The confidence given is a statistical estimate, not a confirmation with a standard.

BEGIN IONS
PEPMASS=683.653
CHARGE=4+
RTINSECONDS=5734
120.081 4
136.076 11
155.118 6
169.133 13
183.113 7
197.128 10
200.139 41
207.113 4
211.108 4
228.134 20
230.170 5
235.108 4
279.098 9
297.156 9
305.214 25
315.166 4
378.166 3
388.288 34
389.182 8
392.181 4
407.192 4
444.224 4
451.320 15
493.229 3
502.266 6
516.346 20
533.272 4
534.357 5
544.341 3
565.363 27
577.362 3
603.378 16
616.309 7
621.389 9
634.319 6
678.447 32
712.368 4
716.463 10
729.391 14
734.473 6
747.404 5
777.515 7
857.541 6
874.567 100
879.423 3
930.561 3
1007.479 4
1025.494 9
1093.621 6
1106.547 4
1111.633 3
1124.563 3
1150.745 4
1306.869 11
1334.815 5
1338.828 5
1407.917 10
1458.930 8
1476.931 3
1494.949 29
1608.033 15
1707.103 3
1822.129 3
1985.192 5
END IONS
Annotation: 451.320 (y1+), 565.363 (y2+), 678.447 (y3+), 777.515 (y4+), 874.567 (y5+), 1306.869 (y6+), 1407.917 (y7+), 1494.949 (y8+), 1608.033 (y9+), 1707.103 (y10+), 1822.129 (y11+), 1985.192 (y12+), 228.134 (b2+), 315.166 (b3+), 533.272 (b5+), 634.319 (b6+), 747.404 (b7+), 1025.494 (b9+), 1124.563 (b10+), 857.541 (y5-NH3+), 1476.931 (y8-H2O+), 211.108 (b2-NH3+), 297.156 (b3-H2O+), 444.224 (b4-H2O+), 616.309 (b6-H2O+), 729.391 (b7-H2O+), 1007.479 (b9-H2O+), 1106.547 (b10-H2O+), 200.139 (a2+), 169.133 (PV-CO internal), 197.128 (PV internal), 207.113 (SF-CO internal), 235.108 (SF internal), 279.098 (YD internal), 378.166 (YDV internal), 392.181 (IYD internal), 407.192 (SFAT internal), 493.229 (TIYD internal), 516.346 (TK[+304.2071]-H2O internal), 534.357 (TK[+304.2071] internal), 603.378 (STK[+304.2071]-H2O internal), 621.389 (STK[+304.2071] internal), 734.473 (LSTK[+304.2071] internal), 120.081 (immonium F), 136.076 (immonium Y), 305.214 (intact tag)
Possible identities:
1. NLSFATIYDVLSTK[+304.2071]PVLNK[+304.2071] (very strong, 99%)
Modifications: a TMTpro tag on K14 and a TMTpro tag on K19
Intensity explained: 82%
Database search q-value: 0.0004
Species: Rattus norvegicus

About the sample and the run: The biological material was derived from Rattus norvegicus. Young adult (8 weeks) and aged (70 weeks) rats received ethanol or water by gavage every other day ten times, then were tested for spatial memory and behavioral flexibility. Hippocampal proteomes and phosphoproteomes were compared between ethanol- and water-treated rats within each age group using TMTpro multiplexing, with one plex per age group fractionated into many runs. Conditions of this sample: material: hippocampus; time: young adult (8 weeks old at start); tmt mix: ethanol gavage and water gavage rats; fraction: 21. The enzyme used for digestion was trypsin. The mass spectrometer was Q Exactive HF.